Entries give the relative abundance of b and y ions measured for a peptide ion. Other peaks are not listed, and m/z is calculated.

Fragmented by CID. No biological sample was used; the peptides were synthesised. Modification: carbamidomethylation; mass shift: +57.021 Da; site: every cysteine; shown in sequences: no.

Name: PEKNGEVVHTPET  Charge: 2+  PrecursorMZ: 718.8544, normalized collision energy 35
227.1026: 11 b2
328.1559: 12 b6++
342.1716: 6 y6++
346.1609: 38 y3
355.1976: 11 b3
447.2086: 33 y4
469.2405: 8 b4
495.7538: 5 b9++
526.2620: 6 b5
541.7593: 2 y10++
546.2776: 14 b10++
584.2675: 25 y5
594.8040: 5 b11++
605.8068: 38 y11++
655.3046: 27 b6
659.3253: 100 b12++
670.3281: 16 y12++
683.3359: 64 y6
754.3730: 16 b7
782.4043: 14 y7
853.4414: 30 b8
911.4469: 3 y8
968.4683: 14 y9
990.5003: 33 b9
1082.5112: 17 y10
1091.5480: 75 b10
1210.6062: 5 y11

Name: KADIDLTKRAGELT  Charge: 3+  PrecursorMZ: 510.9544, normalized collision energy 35
233.1496: 2 y2
315.1663: 2 b3
328.6843: 1 b6++
379.2082: 3 b7++
387.7271: 2 y7++
428.2504: 3 b4
438.2509: 3 y8++
490.2508: 22 y5
494.7929: 47 y9++
521.3062: 2 b9++
543.2773: 17 b5
552.3064: 2 y10++
556.8248: 1 b10++
585.3355: 3 b11++
608.8484: 12 y11++
646.3519: 3 y6
649.8568: 18 b12++
656.3614: 6 b6
666.3619: 29 y12++
701.8804: 100 y13++
706.3988: 84 b13++
757.4091: 4 b7
774.4468: 3 y7
875.4945: 1 y8

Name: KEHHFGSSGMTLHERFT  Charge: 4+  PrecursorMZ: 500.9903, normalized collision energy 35
258.1448: 8 b2
267.1339: 12 y2
275.1330: 4 b7+++
340.1692: 27 b5++
345.1719: 38 y5++
368.6799: 4 b6++
395.2037: 12 b3
401.7140: 6 y6++
412.1959: 4 b7++
422.5363: 2 y11+++
423.2350: 8 y3
438.2083: 2 b12+++
441.5434: 6 y12+++
452.2378: 10 y7++
455.7119: 6 b8++
484.2227: 19 b9++
490.5663: 23 y13+++
517.7581: 4 y8++
526.9088: 4 b14+++
532.2626: 15 b4
536.2526: 56 y14+++
546.2687: 8 y9++
549.7429: 4 b10++
552.2776: 25 y4
578.9425: 4 b15+++
581.9388: 31 y15+++
589.7848: 15 y10++
600.2667: 15 b11++
624.9531: 40 y16+++
627.9653: 12 b16+++
633.3008: 31 y11++
656.8088: 10 b12++
661.8115: 100 y12++
689.3365: 31 y5
735.3457: 33 y13++
736.3525: 10 b6
802.4206: 6 y6
803.8752: 8 y14++
872.4047: 2 y15++
903.4683: 2 y7

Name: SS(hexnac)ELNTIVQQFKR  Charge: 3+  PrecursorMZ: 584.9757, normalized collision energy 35
175.1190: 5 y1
353.7034: 3 y5++
403.2376: 5 y6++
450.2823: 2 y3
459.7796: 5 y7++
507.1933: 2 b3
510.3035: 2 y8++
567.3250: 33 y9++
578.3409: 1 y4
623.8669: 12 y10++
688.3882: 52 y11++
706.3995: 2 y5
789.9041: 100 b12++
805.4679: 2 y6
833.4440: 7 y12++
1375.7692: 1 y11

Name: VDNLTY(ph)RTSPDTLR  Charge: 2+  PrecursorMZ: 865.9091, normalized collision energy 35
329.1456: 1 b3
389.2507: 17 y3
473.2592: 1 y8++
504.2776: 2 y4
543.2773: 1 b5
601.3304: 14 y5
645.2979: 4 y10++
688.3624: 7 y6
701.8400: 6 y11++
758.8614: 100 y12++
778.8533: 3 b13++
786.3069: 6 b6
789.4101: 6 y7
816.3749: 3 y13++
942.4081: 3 b7
945.5112: 2 y8
1043.4558: 2 b8
1130.4878: 3 b9
1188.5409: 3 y9
1227.5405: 3 b10
1289.5885: 3 y10
1342.5675: 22 b11
1556.6992: 3 b13